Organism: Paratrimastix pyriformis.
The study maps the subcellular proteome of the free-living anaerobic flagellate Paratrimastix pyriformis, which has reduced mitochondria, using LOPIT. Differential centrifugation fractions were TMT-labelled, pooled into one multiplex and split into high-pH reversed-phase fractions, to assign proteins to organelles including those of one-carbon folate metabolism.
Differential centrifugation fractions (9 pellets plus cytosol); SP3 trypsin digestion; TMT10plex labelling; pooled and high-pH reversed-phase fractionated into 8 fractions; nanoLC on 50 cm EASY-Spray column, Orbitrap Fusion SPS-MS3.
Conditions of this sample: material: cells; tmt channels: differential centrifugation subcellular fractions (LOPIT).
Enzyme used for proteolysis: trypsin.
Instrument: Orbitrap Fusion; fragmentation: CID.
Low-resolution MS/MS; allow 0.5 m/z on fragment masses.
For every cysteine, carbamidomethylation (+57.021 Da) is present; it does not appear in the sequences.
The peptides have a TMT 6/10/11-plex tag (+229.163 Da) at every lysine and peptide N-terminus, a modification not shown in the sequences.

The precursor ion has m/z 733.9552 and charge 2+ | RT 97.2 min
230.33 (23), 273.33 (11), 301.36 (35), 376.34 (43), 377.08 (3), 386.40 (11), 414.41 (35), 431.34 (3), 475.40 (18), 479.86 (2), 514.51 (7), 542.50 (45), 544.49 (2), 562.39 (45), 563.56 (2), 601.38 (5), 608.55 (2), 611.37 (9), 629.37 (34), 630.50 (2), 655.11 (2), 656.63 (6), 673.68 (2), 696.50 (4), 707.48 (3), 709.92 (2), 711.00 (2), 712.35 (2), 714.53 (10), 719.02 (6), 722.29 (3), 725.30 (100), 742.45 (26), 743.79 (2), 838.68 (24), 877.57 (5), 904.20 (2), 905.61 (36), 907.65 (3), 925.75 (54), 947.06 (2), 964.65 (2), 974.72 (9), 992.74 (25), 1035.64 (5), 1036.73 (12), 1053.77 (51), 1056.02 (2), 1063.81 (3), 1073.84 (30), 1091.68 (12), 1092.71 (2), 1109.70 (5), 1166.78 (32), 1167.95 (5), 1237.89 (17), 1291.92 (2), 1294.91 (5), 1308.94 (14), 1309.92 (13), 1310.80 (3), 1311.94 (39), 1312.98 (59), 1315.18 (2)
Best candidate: AIQSLYSVK, probability 99%
Molecular formula: C62[13C]8H117N13[15N]2O18
Theoretical neutral mass: 1465.8910 Da
Precursor error: +3.3 ppm
Share of listed intensity explained: 77%
Order not shown by the fragments: none
What each peak is:
376.34,y1
475.40,y2
562.39,y3
838.68,y5
925.75,y6
1053.77,y7
1166.78,y8
301.36,b1
414.41,b2
542.50,b3
629.37,b4
742.45,b5
905.61,b6
992.74,b7
1091.68,b8
707.48,y4-H2O
907.65,y6-H2O
1035.64,y7-H2O
1036.73,y7-NH3
611.37,b4-H2O
974.72,b7-H2O
1073.84,b8-H2O
273.33,a1
386.40,a2
514.51,a3
601.38,a4
714.53,a5
877.57,a6
1063.81,a8
725.30,precursor-H2O(2+)
563.56,y3 M+1
630.50,b4 M+1
1092.71,b8 M+1
1167.95,y8 M+1